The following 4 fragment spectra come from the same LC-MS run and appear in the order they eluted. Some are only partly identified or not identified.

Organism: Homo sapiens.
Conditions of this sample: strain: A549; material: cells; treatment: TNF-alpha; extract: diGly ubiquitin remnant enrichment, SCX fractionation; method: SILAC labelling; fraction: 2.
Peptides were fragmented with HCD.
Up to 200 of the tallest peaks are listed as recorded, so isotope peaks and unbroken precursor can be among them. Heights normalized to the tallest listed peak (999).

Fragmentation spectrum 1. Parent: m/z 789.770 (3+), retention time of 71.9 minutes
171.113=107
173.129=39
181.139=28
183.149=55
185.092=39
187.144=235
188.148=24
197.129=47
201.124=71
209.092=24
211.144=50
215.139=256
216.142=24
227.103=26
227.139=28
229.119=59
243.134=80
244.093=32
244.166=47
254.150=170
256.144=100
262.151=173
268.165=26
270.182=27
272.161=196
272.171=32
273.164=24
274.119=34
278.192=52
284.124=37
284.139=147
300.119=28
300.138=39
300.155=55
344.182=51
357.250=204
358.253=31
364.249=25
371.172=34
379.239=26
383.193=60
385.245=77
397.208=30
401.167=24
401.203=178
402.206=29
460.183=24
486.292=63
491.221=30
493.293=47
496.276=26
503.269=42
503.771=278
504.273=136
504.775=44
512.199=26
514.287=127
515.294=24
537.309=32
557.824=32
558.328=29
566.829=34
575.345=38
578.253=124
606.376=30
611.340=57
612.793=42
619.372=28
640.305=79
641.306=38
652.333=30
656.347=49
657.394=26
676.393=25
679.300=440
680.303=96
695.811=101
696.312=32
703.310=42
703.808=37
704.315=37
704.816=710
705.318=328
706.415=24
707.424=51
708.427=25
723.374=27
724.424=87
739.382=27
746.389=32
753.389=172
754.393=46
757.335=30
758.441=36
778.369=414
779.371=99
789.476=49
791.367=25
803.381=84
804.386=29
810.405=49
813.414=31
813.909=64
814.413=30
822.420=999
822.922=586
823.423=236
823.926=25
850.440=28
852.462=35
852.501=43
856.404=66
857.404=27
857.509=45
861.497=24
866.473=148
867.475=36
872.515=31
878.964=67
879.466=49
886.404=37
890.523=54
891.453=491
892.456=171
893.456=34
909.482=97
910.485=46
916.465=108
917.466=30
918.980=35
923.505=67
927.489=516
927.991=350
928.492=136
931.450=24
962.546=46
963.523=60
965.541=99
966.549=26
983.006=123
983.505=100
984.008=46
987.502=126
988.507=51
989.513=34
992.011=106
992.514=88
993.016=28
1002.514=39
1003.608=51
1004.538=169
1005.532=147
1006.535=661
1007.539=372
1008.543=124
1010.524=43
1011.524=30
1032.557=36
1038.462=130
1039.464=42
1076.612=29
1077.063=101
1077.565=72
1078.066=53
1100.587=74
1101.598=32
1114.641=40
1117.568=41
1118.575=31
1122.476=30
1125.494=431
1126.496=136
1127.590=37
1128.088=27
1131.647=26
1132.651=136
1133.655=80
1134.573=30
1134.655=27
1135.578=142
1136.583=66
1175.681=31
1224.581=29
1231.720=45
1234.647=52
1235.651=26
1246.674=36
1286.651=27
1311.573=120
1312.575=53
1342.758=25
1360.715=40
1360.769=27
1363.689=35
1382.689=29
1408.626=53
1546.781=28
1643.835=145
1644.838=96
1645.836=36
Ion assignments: 891.453 (y8), 1004.538 (y9 +L), 1127.590 (y21++), 215.139 (b2 +IT), 272.161 (b3 +G), 385.245 (b4 +I), 514.287 (b5 +E), 611.340 (b6 +P), 724.424 (b7 +L), 987.502 (y9-NH3), 1100.587 (y10-NH3), 918.980 (y17-NH3++), 197.129 (b2-H2O), 254.150 (b3-H2O), 496.276 (b5-H2O), 706.415 (b7-H2O), 187.144 (a2), 244.166 (a3), 357.250 (a4), 486.292 (a5), 268.165 (internal LPG), 284.124 (internal PGE), 300.155 (internal GIE), 397.208 (internal GIEP), 401.203 (internal TGIE), 188.148 (a2 isotope), 216.142 (b2 isotope), 273.164 (b3 isotope), 358.253 (a4 isotope), 402.206 (internal TGIE isotope), 515.294 (b5 isotope), 892.456 (y8 isotope), 893.456 (y8 2nd isotope), 988.507 (y9-NH3 isotope), 989.513 (y9-NH3 2nd isotope), 1101.598 (y10-NH3 isotope), 1128.088 (y21++ isotope)
Likeliest peptide: ITGIEPLPGEN(deam)KILVTSNDSRI
Confidence in the match: good, 90%
Molecular formula: C103H175N27O36; From protein: WD repeat-containing protein 44 (WDR44, Q5JSH3); Protein positions: 745-766

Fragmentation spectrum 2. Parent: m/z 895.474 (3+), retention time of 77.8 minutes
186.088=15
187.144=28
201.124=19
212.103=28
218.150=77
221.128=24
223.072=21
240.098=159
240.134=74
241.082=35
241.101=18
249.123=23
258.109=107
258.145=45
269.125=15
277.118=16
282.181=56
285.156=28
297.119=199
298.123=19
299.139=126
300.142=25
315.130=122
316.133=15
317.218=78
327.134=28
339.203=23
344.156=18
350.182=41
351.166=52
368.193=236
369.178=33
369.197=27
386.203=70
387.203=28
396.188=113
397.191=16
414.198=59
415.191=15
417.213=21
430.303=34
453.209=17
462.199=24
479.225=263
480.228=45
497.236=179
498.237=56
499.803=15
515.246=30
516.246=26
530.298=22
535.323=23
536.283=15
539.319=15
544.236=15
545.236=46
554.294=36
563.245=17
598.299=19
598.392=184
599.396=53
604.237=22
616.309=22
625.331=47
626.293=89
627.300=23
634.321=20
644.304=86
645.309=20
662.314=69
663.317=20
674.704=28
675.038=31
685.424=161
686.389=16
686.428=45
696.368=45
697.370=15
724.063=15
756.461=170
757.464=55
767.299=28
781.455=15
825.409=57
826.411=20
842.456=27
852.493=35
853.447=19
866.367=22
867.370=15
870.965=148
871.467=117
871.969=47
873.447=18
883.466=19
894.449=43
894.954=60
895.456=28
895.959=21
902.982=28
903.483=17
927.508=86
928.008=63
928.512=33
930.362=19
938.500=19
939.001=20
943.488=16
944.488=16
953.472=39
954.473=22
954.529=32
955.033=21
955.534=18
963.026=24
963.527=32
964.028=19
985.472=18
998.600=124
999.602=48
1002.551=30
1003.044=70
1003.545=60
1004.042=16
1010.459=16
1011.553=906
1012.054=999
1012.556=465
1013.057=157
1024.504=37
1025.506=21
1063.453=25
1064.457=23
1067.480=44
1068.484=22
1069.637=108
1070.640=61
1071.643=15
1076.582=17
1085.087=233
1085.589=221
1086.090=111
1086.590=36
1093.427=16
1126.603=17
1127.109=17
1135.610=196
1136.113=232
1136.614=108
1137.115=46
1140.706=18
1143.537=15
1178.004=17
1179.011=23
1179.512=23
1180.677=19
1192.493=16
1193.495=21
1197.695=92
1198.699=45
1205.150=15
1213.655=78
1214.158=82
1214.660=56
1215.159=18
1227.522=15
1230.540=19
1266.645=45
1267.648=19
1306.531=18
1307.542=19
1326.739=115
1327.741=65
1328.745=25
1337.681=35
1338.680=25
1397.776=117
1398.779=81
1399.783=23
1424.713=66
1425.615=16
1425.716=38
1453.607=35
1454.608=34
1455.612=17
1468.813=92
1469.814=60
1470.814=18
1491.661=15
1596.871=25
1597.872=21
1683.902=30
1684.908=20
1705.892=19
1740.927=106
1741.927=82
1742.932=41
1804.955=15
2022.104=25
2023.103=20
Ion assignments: 963.527 (y20++), 258.109 (b2 +EQ), 315.130 (b3 +G), 414.198 (b4 +V), 515.246 (b5 +T), 662.314 (b6 +F), 943.488 (b9 +PAI), 1180.677 (y12-H2O), 1003.044 (y21-H2O++), 1076.582 (y22-H2O++), 1205.150 (y25-H2O++), 240.098 (b2-H2O), 241.082 (b2-NH3), 297.119 (b3-H2O), 396.188 (b4-H2O), 497.236 (b5-H2O), 644.304 (b6-H2O), 386.203 (a4), 634.321 (a6), 241.101 (b2-H2O isotope), 298.123 (b3-H2O isotope), 316.133 (b3 isotope), 387.203 (a4 isotope), 397.191 (b4-H2O isotope), 498.237 (b5-H2O isotope), 645.309 (b6-H2O isotope), 663.317 (b6 isotope), 944.488 (b9 isotope), 964.028 (y20++ isotope), 1003.545 (y21-H2O++ isotope), 1004.042 (y21-H2O++ 2nd isotope)
Likeliest peptide: EQGVTFPAIGSQAAEQAKASPALVAKD
Confidence in the match: tentative, 60%

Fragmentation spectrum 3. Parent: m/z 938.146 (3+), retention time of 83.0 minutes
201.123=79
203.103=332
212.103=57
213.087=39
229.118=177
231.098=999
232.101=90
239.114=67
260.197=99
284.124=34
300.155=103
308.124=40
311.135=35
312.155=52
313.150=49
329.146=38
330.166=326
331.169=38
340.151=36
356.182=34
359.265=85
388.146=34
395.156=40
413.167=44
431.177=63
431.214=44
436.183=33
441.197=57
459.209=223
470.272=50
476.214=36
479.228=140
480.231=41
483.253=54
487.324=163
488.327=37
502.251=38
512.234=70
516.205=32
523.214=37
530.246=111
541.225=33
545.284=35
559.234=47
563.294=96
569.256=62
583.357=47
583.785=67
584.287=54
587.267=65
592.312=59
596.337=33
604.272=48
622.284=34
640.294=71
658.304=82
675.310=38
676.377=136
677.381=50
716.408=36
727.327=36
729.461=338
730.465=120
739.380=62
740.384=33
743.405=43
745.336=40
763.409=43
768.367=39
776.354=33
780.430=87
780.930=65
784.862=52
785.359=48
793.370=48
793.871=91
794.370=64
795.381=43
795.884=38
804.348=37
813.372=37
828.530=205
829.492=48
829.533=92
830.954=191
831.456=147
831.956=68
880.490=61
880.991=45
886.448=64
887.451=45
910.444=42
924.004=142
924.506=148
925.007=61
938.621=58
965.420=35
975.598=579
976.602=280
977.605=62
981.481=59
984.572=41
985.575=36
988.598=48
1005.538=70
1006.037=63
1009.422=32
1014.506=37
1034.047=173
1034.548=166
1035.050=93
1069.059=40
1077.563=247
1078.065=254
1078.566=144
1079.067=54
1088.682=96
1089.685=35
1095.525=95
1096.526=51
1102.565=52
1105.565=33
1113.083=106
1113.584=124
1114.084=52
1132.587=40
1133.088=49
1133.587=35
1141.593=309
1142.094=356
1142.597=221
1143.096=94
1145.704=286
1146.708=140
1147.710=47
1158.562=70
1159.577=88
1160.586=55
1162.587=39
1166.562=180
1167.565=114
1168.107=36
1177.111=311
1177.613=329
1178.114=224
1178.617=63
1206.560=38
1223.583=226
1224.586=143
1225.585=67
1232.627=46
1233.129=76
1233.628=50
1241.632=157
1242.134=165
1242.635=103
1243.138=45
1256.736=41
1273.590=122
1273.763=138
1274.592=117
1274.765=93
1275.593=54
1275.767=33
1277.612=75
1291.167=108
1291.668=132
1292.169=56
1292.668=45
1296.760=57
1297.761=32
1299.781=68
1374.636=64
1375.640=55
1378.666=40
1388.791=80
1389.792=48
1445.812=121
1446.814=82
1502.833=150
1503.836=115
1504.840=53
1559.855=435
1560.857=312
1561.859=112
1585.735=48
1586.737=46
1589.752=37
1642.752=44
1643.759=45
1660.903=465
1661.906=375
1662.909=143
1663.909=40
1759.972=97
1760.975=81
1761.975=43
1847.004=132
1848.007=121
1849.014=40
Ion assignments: 231.098 (b2 +TE), 330.166 (b3 +V), 459.209 (b4 +E), 530.246 (b5 +A), 587.267 (b6 +G), 658.304 (b7 +A), 745.336 (b8 +S), 965.420 (b10 +GY), 1256.736 (y11-H2O), 743.405 (y14-H2O++), 1069.059 (y21-H2O++), 213.087 (b2-H2O), 312.155 (b3-H2O), 441.197 (b4-H2O), 512.234 (b5-H2O), 569.256 (b6-H2O), 640.294 (b7-H2O), 727.327 (b8-H2O), 203.103 (a2), 431.214 (a4), 502.251 (a5), 300.155 (internal VEA), 308.124 (internal SGY), 329.146 (internal EAGA), 395.156 (internal SGYS), 488.327 (internal IFVK), 232.101 (b2 isotope), 331.169 (b3 isotope)
Likeliest peptide: TEVEAGASGYSVTGGGDQGIFVKQVLKD
Confidence in the match: good, 90%
Molecular formula: C122H194N32O44; From protein: Protein AHNAK2 (AHNAK2, Q8IVF2); Protein positions: 117-144

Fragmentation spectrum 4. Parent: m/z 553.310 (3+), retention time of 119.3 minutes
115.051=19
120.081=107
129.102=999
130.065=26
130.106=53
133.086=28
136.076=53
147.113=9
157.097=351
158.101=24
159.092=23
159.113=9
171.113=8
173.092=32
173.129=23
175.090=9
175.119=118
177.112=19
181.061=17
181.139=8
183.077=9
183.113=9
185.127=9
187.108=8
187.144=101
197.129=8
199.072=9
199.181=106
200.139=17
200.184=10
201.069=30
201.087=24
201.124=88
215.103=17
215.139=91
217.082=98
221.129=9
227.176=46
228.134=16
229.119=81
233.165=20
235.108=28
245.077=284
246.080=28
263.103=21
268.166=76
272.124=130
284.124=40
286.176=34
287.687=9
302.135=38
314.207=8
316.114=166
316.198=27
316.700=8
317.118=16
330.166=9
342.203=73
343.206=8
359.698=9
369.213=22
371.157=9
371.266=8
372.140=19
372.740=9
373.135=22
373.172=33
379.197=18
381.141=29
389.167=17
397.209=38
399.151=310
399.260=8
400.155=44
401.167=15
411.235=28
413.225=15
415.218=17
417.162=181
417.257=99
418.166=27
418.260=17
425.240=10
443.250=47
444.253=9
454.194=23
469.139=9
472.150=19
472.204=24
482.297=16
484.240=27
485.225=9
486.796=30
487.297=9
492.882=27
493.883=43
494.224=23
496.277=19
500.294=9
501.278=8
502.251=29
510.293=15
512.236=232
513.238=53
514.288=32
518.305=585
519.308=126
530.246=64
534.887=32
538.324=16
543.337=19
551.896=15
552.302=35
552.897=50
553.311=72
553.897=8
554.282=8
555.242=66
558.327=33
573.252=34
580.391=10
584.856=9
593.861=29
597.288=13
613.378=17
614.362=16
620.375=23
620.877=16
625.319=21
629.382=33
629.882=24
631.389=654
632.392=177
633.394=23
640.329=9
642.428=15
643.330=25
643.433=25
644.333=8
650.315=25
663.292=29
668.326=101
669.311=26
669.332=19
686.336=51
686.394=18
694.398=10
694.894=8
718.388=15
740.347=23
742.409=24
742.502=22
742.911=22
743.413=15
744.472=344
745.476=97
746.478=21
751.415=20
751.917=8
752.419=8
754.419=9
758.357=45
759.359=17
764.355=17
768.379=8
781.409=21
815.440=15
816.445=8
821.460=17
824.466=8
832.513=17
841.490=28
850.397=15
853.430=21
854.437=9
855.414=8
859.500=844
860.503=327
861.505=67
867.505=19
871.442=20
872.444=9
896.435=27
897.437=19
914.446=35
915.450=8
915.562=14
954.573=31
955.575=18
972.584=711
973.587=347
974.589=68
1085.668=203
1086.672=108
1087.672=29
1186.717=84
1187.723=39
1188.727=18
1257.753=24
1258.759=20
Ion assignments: 417.257 (y3 +KRN), 518.305 (y4 +T), 631.389 (y5 +L), 316.198 (y5++), 744.472 (y6 +I), 372.740 (y6++), 859.500 (y7 +D), 972.584 (y8 +I), 486.796 (y8++), 1085.668 (y9 +I), 543.337 (y9++), 1186.717 (y10 +T), 593.861 (y10++), 1257.753 (y11 +A), 629.382 (y11++), 751.415 (y13++ +DE), 157.097 (b2 +GV), 272.124 (b3 +D), 401.167 (b4 +E), 472.204 (b5 +A), 573.252 (b6 +T), 686.336 (b7 +I), 914.446 (b9 +ID), 115.051 (y1-H2O), 500.294 (y4-H2O), 501.278 (y4-NH3), 613.378 (y5-H2O), 614.362 (y5-NH3), 841.490 (y7-H2O), 954.573 (y8-H2O), 584.856 (y10-H2O++), 620.375 (y11-H2O++), 742.409 (y13-H2O++), 454.194 (b5-H2O), 555.242 (b6-H2O), 668.326 (b7-H2O), 781.409 (b8-H2O), 896.435 (b9-H2O), 129.102 (a2), 373.172 (a4), 553.311 (p+++), 173.092 (internal AT), 183.077 (internal EA-H2O), 187.108 (internal VD-CO), 187.144 (internal TI-CO), 197.129 (internal TI-H2O), 199.181 (internal II-CO), 201.087 (internal EA), 201.124 (internal ID-CO), 215.103 (internal VD), 215.139 (internal TI), 217.082 (internal DE-CO), 227.176 (internal II), 229.119 (internal ID), 245.077 (internal DE), 268.166 (internal ATI-H2O), 284.124 (internal EAT-H2O), 286.176 (internal ATI), 302.135 (internal EAT), 316.114 (internal DEA), 342.203 (internal IID), 399.260 (internal ATII), 415.218 (internal EATI), 417.162 (internal DEAT), 443.250 (internal TIID), 130.106 (a2 isotope), 158.101 (b2 isotope), 200.184 (internal II-CO isotope), 246.080 (internal DE isotope), 316.700 (y5++ isotope), 317.118 (internal DEA isotope), 343.206 (internal IID isotope), 418.166 (internal DEAT isotope), 418.260 (y3 isotope), 444.253 (internal TIID isotope), 487.297 (y8++ isotope), 519.308 (y4 isotope), 620.877 (y11-H2O++ isotope), 629.882 (y11++ isotope), 632.392 (y5 isotope), 633.394 (y5 2nd isotope), 669.332 (b7-H2O isotope), 742.911 (y13-H2O++ isotope), 743.413 (y13-H2O++ 2nd isotope), 745.476 (y6 isotope), 746.478 (y6 2nd isotope), 751.917 (y13++ isotope), 752.419 (y13++ 2nd isotope), 860.503 (y7 isotope), 861.505 (y7 2nd isotope), 897.437 (b9-H2O isotope), 915.450 (b9 isotope), 955.575 (y8-H2O isotope), 973.587 (y8 isotope), 974.589 (y8 2nd isotope), 1086.672 (y9 isotope), 1087.672 (y9 2nd isotope), 1187.723 (y10 isotope), 1188.727 (y10 2nd isotope), 1258.759 (y11 isotope)
Likeliest peptide: GVDEATIIDILTKRN
Confidence in the match: firm, 99%
Molecular formula: C71H124N20O25; From protein: Annexin A1 (ANXA1, P04083); Protein positions: 59-73